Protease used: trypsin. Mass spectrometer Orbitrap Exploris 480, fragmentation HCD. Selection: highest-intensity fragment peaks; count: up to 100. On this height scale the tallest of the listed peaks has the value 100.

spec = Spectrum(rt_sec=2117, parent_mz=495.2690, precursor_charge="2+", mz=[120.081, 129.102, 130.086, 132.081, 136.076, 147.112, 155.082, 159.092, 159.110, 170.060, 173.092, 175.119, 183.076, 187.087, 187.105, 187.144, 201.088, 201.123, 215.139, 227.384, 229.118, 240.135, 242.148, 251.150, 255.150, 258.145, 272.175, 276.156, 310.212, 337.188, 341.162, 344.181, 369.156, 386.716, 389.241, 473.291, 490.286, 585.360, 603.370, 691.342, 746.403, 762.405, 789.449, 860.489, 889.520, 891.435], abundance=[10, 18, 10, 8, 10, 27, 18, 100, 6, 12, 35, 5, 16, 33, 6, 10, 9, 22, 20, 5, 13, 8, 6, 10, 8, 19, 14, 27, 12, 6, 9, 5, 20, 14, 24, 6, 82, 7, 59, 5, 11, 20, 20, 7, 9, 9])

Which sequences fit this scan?
EAWITLEK, 99%

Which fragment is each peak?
[(147.112, "y1 +K"), (276.156, "y2 +E"), (389.241, "y3 +L"), (490.286, "y4 +T"), (603.370, "y5 +I"), (789.449, "y6 +W"), (860.489, "y7 +A"), (201.088, "b2 +EA"), (129.102, "y1-H2O"), (130.086, "y1-NH3"), (258.145, "y2-H2O"), (585.360, "y5-H2O"), (386.716, "y6-NH3²⁺"), (183.076, "b2-H2O"), (369.156, "b3-H2O"), (173.092, "a2"), (187.144, "internal IT-CO"), (215.139, "internal IT"), (344.181, "internal TLE"), (159.092, "imm(W)")]

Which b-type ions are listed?
b2.

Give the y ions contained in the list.
y1, y2, y3, y4, y5, y6 and y7.

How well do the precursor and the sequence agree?
From the calculated m/z, 495.2687, an error of +0.5 ppm follows.